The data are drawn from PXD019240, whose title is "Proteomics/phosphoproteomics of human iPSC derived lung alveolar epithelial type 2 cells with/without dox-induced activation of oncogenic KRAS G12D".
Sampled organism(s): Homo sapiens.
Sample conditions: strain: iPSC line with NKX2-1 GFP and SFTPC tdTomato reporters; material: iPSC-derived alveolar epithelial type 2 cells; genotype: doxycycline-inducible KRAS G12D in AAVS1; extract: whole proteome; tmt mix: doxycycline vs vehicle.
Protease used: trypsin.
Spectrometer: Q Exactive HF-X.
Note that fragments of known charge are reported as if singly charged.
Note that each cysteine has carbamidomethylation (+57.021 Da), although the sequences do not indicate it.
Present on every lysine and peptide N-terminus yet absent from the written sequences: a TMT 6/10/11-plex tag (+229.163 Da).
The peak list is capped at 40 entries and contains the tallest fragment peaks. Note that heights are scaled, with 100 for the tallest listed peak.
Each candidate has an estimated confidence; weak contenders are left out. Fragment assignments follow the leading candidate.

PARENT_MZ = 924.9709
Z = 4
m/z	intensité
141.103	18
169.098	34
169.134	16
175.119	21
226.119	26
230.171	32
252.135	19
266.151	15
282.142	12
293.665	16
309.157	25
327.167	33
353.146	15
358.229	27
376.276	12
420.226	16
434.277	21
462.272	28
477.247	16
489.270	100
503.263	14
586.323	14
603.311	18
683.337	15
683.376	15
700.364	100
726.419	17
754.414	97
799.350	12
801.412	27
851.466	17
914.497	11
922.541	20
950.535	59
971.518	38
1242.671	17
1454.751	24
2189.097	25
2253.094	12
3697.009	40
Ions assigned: 175.12 y1; 603.31 y5; 700.36 y6; 801.41 y7; 914.50 y8; 971.52 y9; 1242.67 y12; 1454.75 y14; 2253.09 y22; 358.23 b2; 489.27 b3; 586.32 b4; 683.38 b5; 754.41 b6; 851.47 b7; 950.54 b8; 683.34 y6-17; 2189.10 y22-64; 726.42 a6; 922.54 a8; 141.10 int(PA-28); 169.10 int(PA); 226.12 int(PAG); 252.14 int(PPG); 266.15 int(PPA); 327.17 int(PAGT); 420.23 int(PAPPG); 462.27 int(PPAPV); 230.17 cleaved tag
Match: GAMPPAPVPAGTPAPPGPATMM(ox)PDGTLGLTPPTTER
ID confidence: 45%
Alternative assignments: GAMPPAPVPAGTPAPPGPATM(ox)MPDGTLGLTPPTTER, probability 40%
Too few site-determining ions to place the modification firmly.
Source protein: Non-POU domain-containing octamer-binding protein (NONO, Q15233) | Measured neutral mass: 3695.854 Da